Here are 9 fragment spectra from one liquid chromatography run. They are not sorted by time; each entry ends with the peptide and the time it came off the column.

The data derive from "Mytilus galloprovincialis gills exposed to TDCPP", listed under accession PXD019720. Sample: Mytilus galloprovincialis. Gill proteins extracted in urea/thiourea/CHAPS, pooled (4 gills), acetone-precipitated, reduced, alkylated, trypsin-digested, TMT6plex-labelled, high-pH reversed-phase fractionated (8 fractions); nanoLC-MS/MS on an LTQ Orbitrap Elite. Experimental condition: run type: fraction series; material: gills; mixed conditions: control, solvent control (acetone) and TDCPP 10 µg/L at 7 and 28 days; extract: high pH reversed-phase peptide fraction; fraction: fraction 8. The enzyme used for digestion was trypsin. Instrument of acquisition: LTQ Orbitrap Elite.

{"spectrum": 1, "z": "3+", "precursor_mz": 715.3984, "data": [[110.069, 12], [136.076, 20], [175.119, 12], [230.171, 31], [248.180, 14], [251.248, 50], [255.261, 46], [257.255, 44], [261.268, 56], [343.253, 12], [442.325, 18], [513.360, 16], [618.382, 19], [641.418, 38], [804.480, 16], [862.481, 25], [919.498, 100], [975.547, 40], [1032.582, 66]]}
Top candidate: (+229.16)-IVAQYNGHLGPVYSLQR (99%)
Annotation:
mz,ion
919.498,y8
1032.582,y9
975.547,b7
641.418,b4
230.171,tag ion
862.481,y7
136.076,immonium Y
442.325,b2
513.360,b3
804.480,b5
110.069,immonium H
343.253,b1
175.119,y1
RT (min): 124.2

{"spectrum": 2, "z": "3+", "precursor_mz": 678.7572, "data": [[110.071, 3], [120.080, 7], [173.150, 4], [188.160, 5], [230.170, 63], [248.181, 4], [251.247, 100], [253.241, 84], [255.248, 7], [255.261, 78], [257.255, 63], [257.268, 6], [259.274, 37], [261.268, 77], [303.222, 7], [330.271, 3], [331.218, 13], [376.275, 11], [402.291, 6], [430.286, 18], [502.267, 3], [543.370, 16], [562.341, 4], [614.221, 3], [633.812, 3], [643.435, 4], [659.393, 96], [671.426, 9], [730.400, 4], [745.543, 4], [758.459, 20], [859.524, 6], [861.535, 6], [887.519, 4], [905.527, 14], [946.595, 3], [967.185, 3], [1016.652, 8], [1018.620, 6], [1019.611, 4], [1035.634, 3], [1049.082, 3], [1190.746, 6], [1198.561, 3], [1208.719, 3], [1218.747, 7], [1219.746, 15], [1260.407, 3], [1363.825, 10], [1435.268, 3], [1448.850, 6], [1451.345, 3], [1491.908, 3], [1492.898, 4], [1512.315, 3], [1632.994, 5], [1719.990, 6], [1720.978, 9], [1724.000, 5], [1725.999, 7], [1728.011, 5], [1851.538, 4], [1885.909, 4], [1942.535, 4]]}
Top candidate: (+229.16)-TVLQSFLK(+229.16)PGEK(+229.16) (99%)
Annotation:
mz,ion
659.393,y4
230.170,tag ion
758.459,b5
430.286,b2
543.370,b3
905.527,b6
331.218,b1
376.275,y1
1363.825,y8
671.426,b4
1016.652,y5
120.080,immonium F
303.222,a1
1018.620,b7
402.291,a2
643.435,a4
887.519,b6-H2O
562.341,y3
RT (min): 135.2

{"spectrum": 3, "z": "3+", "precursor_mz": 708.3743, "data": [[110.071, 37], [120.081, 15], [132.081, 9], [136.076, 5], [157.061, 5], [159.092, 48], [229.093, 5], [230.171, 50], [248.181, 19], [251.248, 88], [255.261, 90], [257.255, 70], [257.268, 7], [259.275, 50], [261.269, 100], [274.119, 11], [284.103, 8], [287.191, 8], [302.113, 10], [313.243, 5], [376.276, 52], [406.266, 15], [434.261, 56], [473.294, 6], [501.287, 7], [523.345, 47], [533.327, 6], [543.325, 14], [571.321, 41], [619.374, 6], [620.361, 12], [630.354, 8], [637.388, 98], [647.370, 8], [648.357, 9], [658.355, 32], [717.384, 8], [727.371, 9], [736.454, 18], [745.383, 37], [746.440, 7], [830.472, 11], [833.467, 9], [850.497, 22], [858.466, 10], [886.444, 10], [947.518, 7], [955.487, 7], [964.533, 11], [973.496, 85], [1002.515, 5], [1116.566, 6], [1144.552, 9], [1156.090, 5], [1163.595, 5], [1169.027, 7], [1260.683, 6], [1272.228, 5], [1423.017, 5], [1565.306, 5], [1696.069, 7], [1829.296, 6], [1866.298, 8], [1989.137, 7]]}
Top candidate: (+229.16)-GFHSSIDWNNVNFK(+229.16) (99%)
Annotation:
mz,ion
637.388,y3
973.496,b7
434.261,b2
376.276,y1
230.171,tag ion
159.092,immonium W
523.345,y2
571.321,b3
110.071,immonium H
745.383,b5
658.355,b4
850.497,y5
736.454,y4
406.266,a2
120.081,immonium F
543.325,a3
620.361,y3-NH3
830.472,a6
964.533,y6
274.119,DW-CO internal
302.113,DW internal
858.466,b6
833.467,y5-NH3
727.371,b5-H2O
717.384,a5
287.191,b1
630.354,a4
955.487,b7-H2O
947.518,y6-NH3
619.374,y3-H2O
229.093,NN internal
RT (min): 136.9

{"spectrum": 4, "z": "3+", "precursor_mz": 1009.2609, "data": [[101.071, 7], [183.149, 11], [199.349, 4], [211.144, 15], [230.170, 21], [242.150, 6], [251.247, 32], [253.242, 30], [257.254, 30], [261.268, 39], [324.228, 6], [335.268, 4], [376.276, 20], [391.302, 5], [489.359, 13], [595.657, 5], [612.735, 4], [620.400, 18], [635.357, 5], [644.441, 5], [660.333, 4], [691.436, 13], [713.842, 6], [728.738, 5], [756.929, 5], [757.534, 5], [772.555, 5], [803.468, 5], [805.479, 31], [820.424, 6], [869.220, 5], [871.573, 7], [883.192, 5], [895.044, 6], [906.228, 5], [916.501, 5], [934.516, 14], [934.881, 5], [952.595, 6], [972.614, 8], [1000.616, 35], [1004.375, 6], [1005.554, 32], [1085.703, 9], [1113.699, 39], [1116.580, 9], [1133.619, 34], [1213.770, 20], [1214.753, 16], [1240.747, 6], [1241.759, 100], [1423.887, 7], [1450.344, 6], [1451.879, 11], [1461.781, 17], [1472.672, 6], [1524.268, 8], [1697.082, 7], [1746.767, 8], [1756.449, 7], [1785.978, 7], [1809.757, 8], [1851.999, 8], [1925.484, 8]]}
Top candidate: (+229.16)-GK(+229.16)LNELQPLISQLQAENAMLK(+229.16) (99%)
Annotation:
mz,ion
1241.759,b7
1113.699,b6
1000.616,b5
1133.619,y8
1005.554,y7
805.479,y5
230.170,tag ion
1213.770,a7
376.276,y1
620.400,y3
1461.781,y11
211.144,PL internal
934.516,y6
489.359,y2
691.436,y4
183.149,PL-CO internal
1451.879,b9
1116.580,y8-NH3
1085.703,a6
101.071,immonium Q
871.573,b4
242.150,LQ internal
324.228,PLI internal
916.501,y6-H2O
757.534,b3
644.441,b2
RT (min): 193.6

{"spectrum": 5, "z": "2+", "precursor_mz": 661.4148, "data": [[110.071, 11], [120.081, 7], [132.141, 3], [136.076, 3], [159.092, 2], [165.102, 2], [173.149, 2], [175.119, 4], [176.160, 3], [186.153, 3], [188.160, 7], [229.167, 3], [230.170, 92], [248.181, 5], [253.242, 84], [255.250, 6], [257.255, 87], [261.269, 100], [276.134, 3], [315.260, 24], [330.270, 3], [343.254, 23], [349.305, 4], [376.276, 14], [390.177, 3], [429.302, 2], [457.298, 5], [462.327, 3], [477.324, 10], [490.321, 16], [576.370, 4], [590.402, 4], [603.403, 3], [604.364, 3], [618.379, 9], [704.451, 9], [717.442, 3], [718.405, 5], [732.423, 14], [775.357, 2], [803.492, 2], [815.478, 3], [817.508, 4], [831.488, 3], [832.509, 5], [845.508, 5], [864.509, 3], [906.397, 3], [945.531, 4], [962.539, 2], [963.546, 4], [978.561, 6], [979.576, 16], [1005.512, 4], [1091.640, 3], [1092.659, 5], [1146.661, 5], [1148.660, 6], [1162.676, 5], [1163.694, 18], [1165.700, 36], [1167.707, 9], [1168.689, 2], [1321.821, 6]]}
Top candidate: (+229.16)-IFQNLTK(+229.16) (99%)
Annotation:
mz,ion
230.170,tag ion
315.260,a1
343.254,b1
979.576,y6
490.321,b2
376.276,y1
732.423,b4
477.324,y2
618.379,b3
704.451,y4
120.081,immonium F
1321.821,prec
832.509,y5
845.508,b5
817.508,a5
590.402,y3
815.478,y5-NH3
462.327,a2
390.177,FQN internal
RT (min): 129.2

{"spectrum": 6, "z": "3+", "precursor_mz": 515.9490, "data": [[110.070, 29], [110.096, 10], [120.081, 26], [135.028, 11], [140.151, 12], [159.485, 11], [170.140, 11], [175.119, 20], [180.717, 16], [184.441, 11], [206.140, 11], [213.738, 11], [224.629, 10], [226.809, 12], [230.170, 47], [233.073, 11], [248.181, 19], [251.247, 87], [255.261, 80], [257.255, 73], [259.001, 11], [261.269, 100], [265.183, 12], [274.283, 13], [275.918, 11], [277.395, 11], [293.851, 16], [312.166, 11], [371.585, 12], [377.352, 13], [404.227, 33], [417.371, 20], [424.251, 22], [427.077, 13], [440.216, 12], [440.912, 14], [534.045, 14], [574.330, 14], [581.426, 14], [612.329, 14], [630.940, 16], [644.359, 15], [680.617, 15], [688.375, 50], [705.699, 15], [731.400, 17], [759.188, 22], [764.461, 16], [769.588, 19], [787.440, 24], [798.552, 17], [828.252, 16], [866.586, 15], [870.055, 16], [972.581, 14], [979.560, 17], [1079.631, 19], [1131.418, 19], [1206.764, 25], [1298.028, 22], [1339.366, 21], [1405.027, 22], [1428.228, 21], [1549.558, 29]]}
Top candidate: (+229.16)-GHTSFVNAVSAAR (99%)
Annotation:
mz,ion
688.375,y7
230.170,tag ion
404.227,y4
110.070,immonium H
120.081,immonium F
787.440,y8
424.251,b2
175.119,y1
574.330,y6
612.329,b4
RT (min): 67.2

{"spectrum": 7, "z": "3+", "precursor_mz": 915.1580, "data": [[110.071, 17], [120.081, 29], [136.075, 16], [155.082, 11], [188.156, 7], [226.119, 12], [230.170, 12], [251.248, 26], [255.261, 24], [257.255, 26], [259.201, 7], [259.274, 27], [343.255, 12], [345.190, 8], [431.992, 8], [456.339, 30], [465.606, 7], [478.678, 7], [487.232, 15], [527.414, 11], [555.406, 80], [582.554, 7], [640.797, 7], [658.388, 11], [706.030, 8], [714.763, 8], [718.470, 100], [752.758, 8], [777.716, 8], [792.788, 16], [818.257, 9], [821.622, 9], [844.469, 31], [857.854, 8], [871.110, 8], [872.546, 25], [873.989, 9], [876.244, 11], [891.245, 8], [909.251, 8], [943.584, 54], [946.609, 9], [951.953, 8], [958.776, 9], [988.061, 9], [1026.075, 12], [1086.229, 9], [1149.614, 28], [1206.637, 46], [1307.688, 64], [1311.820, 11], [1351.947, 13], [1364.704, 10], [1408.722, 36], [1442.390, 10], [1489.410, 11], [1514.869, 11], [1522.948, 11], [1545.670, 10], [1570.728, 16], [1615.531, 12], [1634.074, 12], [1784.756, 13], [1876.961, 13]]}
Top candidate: (+229.16)-LLVYPGAFNMTTGPAHWELLQR (99%)
Annotation:
mz,ion
718.470,b4
555.406,b3
1307.688,y11
943.584,b7
1206.637,y10
1408.722,y12
844.469,y6
456.339,b2
120.081,immonium F
1149.614,y9
872.546,b6
110.071,immonium H
136.075,immonium Y
487.232,PGAFN internal
343.255,b1
230.170,tag ion
226.119,PGA internal
527.414,a3
155.082,PG internal
658.388,y5
RT (min): 197.4

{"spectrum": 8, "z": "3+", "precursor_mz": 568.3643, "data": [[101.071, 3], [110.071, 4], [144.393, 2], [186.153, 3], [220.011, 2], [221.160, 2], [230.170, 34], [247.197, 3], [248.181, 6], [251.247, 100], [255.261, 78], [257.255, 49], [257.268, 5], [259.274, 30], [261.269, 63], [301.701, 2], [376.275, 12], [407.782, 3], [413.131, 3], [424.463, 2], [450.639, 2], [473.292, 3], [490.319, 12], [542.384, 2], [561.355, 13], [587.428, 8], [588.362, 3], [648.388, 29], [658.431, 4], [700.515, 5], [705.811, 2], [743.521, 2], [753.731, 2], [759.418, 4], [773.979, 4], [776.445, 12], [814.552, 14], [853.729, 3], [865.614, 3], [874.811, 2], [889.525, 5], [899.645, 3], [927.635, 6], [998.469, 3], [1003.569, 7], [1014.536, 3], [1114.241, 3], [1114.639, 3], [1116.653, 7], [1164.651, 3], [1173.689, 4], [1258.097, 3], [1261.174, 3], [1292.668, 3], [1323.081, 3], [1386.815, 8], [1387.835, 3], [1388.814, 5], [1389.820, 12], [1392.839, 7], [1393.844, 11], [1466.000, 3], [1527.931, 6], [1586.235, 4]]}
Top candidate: (+229.16)-K(+229.16)LNIQSANK(+229.16) (99%)
Annotation:
mz,ion
230.170,tag ion
648.388,y4
814.552,b3
561.355,y3
490.319,y2
776.445,y5
376.275,y1
587.428,b1
1003.569,y7
1116.653,y8
927.635,b4
700.515,b2
889.525,y6
759.418,y5-NH3
407.782,b3^2
101.071,immonium Q
899.645,a4
473.292,y2-NH3
RT (min): 76.7

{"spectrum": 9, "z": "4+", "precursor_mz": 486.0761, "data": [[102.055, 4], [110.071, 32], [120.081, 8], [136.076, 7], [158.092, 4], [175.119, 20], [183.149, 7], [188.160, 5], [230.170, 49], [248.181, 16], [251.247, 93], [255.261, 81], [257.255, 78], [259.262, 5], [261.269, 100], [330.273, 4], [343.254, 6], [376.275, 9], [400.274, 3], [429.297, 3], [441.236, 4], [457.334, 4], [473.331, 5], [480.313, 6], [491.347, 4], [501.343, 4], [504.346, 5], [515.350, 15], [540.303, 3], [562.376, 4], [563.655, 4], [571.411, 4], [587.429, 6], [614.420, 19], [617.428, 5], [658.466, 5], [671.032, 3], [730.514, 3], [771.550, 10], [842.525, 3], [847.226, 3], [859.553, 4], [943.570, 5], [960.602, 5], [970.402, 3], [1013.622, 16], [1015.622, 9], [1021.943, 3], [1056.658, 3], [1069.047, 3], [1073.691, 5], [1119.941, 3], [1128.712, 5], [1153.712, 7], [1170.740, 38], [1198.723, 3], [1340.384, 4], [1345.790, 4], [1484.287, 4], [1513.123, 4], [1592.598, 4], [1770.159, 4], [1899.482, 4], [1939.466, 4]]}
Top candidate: (+229.16)-K(+229.16)ALPLTEVVK(+229.16)R (99%)
Annotation:
mz,ion
230.170,tag ion
1170.740,y8
175.119,y1
614.420,y3-NH3
515.350,y2-NH3
771.550,b3
1153.712,y8-NH3
587.429,b1
943.570,y6-NH3
960.602,y6
658.466,b2
1073.691,y7
102.055,immonium E
859.553,y5
491.347,b5^2
158.092,y1-NH3
842.525,y5-NH3
730.514,y4
1056.658,y7-NH3
RT (min): 98.0